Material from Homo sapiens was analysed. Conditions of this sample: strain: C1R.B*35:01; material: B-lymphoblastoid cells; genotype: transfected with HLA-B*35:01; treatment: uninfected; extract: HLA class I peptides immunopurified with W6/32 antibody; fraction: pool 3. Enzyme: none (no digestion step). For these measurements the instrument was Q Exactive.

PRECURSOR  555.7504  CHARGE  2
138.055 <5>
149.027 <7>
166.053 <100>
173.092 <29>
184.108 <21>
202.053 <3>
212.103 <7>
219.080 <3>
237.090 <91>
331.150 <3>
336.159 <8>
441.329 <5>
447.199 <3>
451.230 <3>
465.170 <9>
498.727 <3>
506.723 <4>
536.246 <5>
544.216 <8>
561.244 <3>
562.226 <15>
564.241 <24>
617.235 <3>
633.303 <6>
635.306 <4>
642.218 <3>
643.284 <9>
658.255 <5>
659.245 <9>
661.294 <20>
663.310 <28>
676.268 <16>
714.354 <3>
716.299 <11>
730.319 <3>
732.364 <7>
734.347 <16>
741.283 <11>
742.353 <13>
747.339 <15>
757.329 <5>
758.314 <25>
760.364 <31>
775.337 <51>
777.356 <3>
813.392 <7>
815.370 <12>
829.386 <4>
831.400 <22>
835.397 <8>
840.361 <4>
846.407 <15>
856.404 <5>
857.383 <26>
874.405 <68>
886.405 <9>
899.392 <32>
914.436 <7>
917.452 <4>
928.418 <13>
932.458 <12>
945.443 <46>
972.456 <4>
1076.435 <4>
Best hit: NPPDHDVVAM[+15.9949] (very strong, 98%)
Modified residues: oxidation on M10 | Chemical formula: C46H71N13O17S | Monoisotopic mass: 1109.4812 Da | Intensity explained: 74% | Bond coverage: 7 of 9 | Protein match: Bromodomain-containing protein 2 (BRD2, P25440) | Residues: 429-438 | Residues the ladder does not order: P3-H5
Peak annotations:
166.053  y1
173.092  y2-CH4SO
184.108  a2
212.103  b2
219.080  y2-H2O
237.090  y2
336.159  y3
447.199  int. PPDH
451.230  int. HDVV
465.170  int. PDHD
498.727  y9++
544.216  b5-NH3
561.244  b5
562.226  int. PPDHD
564.241  int. PDHDV
658.255  b6-H2O
659.245  b6-NH3
661.294  int. PPDHDV
663.310  int. PDHDVV
676.268  b6
747.339  a7
757.329  b7-H2O
758.314  b7-NH3
775.337  b7
835.397  y8-CH4SO
846.407  a8
857.383  b8-NH3
874.405  b8
899.392  y8
917.452  a9
928.418  b9-NH3
945.443  b9